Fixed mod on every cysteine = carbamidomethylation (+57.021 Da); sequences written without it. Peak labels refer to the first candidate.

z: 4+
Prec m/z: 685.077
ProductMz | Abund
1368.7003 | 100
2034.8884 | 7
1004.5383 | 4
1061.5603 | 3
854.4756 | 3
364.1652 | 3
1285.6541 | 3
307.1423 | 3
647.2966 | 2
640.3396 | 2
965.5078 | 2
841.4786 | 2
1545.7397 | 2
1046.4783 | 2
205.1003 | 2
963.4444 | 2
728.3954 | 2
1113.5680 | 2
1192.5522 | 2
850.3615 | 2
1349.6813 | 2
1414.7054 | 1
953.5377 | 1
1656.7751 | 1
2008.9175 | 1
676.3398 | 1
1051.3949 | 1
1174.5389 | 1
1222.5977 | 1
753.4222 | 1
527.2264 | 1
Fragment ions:
| m/z | ion |
|---|---|
| 640.3396 | y5 |
| 753.4222 | y6 |
| 854.4756 | y7 |
| 953.5377 | y8 |
| 1113.5680 | y9 |
| 1285.6541 | y11 |
| 1414.7054 | y12 |
| 1545.7397 | y13 |
| 850.3615 | b8 |
| 963.4444 | b9 |
| 1192.5522 | b11 |
| 1656.7751 | y14-NH3 |
| 1046.4783 | b10-H2O |
| 1174.5389 | b11-H2O |
| 205.1003 | a2 |
Candidate sequences:
  TMGNHHTALTQMETACVTIHENLK (90%)
Modifications: only the fixed ones
Elemental formula: C113H185N35O38S3
Calculated monoisotopic mass: 2736.2782 Da
Explained intensity: 17%
Bonds covered: 10 of 23
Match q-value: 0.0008
Protein: GOLD domain-containing protein (NEMVEDRAFT_v1g165644, A7S2I7)
Position in protein: 126-149
Neutral mass: 2736.279 Da
Order not shown by the fragments: T1-A8, T10-Q11, T14-A15, H20-K24

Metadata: The specimen is from Nematostella vectensis. Proteolytic enzyme: trypsin. The measurements were made on Q Exactive. Charge deconvolution was applied to those fragments whose charge was readable.